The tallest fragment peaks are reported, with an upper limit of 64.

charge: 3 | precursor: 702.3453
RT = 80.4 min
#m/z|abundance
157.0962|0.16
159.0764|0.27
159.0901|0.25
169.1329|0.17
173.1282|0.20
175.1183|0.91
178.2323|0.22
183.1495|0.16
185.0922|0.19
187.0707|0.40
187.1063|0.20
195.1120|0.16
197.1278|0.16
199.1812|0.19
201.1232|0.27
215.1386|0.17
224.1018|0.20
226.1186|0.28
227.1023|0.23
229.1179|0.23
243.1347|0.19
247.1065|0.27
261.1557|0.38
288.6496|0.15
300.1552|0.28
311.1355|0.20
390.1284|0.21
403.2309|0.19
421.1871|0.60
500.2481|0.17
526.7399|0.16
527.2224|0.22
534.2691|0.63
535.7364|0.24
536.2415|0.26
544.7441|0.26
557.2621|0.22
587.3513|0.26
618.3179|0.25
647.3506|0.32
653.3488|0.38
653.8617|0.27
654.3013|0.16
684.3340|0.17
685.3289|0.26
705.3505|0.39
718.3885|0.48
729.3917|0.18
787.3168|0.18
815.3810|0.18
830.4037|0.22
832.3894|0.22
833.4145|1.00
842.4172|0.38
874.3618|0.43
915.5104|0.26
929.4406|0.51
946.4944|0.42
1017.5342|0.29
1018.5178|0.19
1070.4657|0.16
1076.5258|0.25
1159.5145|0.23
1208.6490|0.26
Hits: {"DANDKNESLTALDALIC[+57.0215]NK": "very strong, 99%"}
Mass error: +1.6 ppm
Share of listed intensity explained: 36%
Bonds covered: 10 of 18
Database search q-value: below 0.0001
Protein's organism: Mus musculus
Observed mass: 2104.014 Da
Explained peaks: 159.0764 a2, 187.0707 b2, 261.1557 y2, 300.1552 internal ALD, 421.1871 y3, 534.2691 y4, 535.7364 b10-H2O^2, 536.2415 b10-H2O^2 isotope, 544.7441 b10^2, 647.3506 y5, 718.3885 y6, 787.3168 b7, 833.4145 y7, 946.4944 y8, 1017.5342 y9, 1070.4657 b10-H2O, 1159.5145 b11

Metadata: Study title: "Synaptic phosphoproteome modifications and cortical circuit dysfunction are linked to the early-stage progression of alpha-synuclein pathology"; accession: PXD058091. The biological material was derived from Mus musculus. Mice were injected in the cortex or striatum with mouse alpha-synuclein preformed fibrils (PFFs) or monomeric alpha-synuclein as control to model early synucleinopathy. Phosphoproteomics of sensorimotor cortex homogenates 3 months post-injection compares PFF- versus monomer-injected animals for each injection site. Peptides were produced with trypsin as the protease. Instrument: Orbitrap Fusion Lumos (fragmentation by HCD).